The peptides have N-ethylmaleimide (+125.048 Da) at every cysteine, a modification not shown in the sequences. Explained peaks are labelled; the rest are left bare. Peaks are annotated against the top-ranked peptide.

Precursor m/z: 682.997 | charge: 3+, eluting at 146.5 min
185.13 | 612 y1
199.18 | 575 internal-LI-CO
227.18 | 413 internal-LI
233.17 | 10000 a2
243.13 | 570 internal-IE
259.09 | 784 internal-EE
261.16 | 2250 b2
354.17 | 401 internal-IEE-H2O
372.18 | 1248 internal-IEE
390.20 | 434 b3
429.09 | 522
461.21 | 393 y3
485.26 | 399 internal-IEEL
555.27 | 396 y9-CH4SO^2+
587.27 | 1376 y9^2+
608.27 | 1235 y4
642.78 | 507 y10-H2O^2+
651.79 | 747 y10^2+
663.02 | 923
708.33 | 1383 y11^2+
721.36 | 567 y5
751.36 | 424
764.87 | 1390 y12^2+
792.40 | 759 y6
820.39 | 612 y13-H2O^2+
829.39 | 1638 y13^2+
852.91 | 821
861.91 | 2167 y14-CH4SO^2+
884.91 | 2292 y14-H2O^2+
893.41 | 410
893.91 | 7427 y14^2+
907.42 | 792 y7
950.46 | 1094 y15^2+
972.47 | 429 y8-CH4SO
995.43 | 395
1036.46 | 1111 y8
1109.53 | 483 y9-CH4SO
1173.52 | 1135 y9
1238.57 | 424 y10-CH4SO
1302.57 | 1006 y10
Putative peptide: FIEELIEHEDALFM(+15.99)ER(+10.01) (99%)
Modifications: oxidation on M14 and a heavy SILAC label on R16
Chemical formula: C85[13C]6H137N17[15N]4O30S
Calculated mass: 2045.9644 Da
Share of listed intensity explained: 93%
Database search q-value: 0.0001
Protein's organism: Drosophila melanogaster
Observed mass: 2045.969 Da
Residues the ladder does not order: M14-E15

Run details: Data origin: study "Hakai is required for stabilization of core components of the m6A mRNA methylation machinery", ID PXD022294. Source species: Drosophila melanogaster. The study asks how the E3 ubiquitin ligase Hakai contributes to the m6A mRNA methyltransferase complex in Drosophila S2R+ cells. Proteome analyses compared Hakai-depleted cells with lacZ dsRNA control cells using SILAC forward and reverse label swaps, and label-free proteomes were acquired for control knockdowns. Digestion enzyme: trypsin. Instrument = Q Exactive Plus; fragmentation = HCD.